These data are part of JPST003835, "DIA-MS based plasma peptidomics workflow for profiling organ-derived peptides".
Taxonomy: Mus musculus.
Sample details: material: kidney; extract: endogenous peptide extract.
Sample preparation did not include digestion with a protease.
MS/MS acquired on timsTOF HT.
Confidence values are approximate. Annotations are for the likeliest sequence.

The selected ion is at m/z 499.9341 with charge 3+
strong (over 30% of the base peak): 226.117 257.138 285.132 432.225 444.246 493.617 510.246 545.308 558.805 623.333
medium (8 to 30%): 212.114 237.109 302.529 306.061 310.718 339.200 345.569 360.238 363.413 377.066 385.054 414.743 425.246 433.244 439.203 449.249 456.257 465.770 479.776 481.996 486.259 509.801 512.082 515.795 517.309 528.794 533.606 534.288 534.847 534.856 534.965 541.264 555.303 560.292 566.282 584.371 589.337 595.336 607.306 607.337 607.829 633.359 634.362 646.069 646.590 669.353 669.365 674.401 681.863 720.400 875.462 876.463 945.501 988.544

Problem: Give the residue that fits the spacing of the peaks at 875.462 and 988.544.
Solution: Delta = 113.082; match: leucine or isoleucine (L/I) (residue mass 113.084).

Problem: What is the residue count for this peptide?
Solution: The peptide is 13 residues long.

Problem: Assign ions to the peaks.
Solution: 226.117 -> int. PGA, 257.138 -> a2, 285.132 -> b2, 339.200 -> int. PGAI, 432.225 -> y3, 439.203 -> b4, 444.246 -> int. ISDK, 486.259 -> y8-NH3++, 510.246 -> b5, 541.264 -> int. PGAISD, 545.308 -> y4, 558.805 -> y10++, 595.336 -> a6, 607.337 -> y11++, 623.333 -> b6, 875.462 -> y7, 988.544 -> y8

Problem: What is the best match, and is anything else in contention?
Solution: HFPGAISDKIYIH 99%

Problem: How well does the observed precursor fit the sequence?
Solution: The m/z calculates to 499.9331, so the error is +1.9 ppm.

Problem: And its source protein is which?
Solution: D-beta-hydroxybutyrate dehydrogenase, mitochondrial (Bdh1, Q80XN0), residues 331 to 343.

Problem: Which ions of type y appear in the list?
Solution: y3, y4, y7, y8, y10 and y11.